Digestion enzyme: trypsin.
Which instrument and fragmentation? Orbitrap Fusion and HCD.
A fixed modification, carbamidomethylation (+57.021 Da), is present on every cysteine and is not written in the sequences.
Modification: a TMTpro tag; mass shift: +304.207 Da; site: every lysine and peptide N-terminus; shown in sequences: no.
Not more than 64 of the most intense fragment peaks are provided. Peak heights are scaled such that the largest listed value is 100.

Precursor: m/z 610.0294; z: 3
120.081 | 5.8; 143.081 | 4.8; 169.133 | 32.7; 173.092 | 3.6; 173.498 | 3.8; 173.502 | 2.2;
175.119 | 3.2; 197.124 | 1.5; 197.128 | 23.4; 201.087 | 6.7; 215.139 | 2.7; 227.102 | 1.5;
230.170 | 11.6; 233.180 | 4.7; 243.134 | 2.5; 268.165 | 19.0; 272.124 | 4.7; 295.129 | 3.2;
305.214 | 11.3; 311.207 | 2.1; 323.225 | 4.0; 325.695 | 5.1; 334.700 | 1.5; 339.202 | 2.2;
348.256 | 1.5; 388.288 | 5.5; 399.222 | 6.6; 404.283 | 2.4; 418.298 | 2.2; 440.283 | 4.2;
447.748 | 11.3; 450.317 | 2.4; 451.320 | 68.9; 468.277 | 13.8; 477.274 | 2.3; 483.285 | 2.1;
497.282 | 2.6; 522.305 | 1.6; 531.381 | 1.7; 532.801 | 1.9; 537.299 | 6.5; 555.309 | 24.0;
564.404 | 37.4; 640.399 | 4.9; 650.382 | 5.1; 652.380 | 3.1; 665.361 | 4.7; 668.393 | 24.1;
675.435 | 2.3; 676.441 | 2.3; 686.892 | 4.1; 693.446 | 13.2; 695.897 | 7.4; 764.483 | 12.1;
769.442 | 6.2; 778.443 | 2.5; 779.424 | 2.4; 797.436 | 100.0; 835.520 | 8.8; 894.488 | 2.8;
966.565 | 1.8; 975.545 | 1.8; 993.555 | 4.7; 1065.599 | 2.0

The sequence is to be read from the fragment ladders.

In neutral form, the 3+ precursor at m/z 610.0294 has a mass of 1827.066 Da.

From the C-terminus, the y series, with water plus one proton (19.018) as its origin:
y1 451.320: +432.302 = K(+304.21)
y2 564.404: +113.084 = L/I
y3 693.446: +129.042 = E
y4 764.483: +71.037 = A
y5 835.520: +71.037 = A
Gap between the last y ion and the whole peptide (MH+): 992.55 = residues not identified by this step

b series, N-terminal end first, starting from the mass of a proton (1.007):
b1 468.277: +467.270 = Y with the terminal +304.21
b2 555.309: +87.032 = S
b3 668.393: +113.084 = L/I
b4 797.436: +129.043 = E
b5 894.488: +97.052 = P
b6 993.555: +99.067 = V

For the matched peptide, YSLEPVAAELK, the calculated mass is 1827.064 Da. Note that the steps do not separate L from I.

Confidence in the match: 0.99
Peak labels:
143.081 → AA internal
169.133 → PV-CO internal
173.092 → AE-CO internal
197.128 → PV internal
201.087 → AE internal
215.139 → LE-CO internal
227.102 → EP internal
243.134 → LE internal
268.165 → PVA internal
272.124 → AAE internal
305.214 → cleaved tag
339.202 → PVAA internal
440.283 → a1
451.320 → y1
468.277 → b1
537.299 → b2-H2O
555.309 → b2
564.404 → y2
640.399 → a3
650.382 → b3-H2O
668.393 → b3
675.435 → y3-H2O
693.446 → y3
764.483 → y4
769.442 → a4
779.424 → b4-H2O
797.436 → b4
835.520 → y5
894.488 → b5
975.545 → b6-H2O
993.555 → b6